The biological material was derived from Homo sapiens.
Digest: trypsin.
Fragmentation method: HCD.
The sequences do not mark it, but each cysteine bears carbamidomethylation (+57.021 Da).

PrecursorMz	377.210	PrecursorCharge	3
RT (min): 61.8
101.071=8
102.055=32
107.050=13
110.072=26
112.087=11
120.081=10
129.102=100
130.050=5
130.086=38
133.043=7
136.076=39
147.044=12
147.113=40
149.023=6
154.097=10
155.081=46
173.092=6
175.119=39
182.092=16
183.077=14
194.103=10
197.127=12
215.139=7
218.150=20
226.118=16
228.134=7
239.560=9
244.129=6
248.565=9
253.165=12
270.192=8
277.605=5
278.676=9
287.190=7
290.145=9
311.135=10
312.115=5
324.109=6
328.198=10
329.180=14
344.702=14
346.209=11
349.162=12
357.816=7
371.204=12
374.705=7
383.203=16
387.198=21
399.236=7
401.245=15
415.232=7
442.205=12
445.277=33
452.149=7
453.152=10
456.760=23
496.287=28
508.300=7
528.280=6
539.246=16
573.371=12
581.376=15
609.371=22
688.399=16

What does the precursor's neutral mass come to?
By the relation M = (m/z − 1.00728) × 3, M is 1128.608 Da.

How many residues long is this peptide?
A total of 10 residues.

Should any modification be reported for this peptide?
None.

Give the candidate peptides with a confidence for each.
QAELDKVQAK, 90%

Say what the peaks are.
| m/z | ion |
|---|---|
| 101.071 | a1 |
| 102.055 | E immonium |
| 129.102 | y1-H2O |
| 130.086 | y1-NH3 |
| 147.113 | y1 |
| 182.092 | b2-H2O |
| 183.077 | b2-NH3 |
| 218.150 | y2 |
| 278.676 | y5-NH3^2+ |
| 287.190 | y5^2+ |
| 311.135 | b3-H2O |
| 312.115 | b3-NH3 |
| 328.198 | y3-H2O |
| 329.180 | y3-NH3 |
| 344.702 | y6^2+ |
| 346.209 | y3 |
| 371.204 | prec-H2O^3+ |
| 401.245 | y7^2+ |
| 445.277 | y4 |
| 456.760 | y8-H2O^2+ |
| 539.246 | b5-H2O |
| 573.371 | y5 |
| 688.399 | y6 |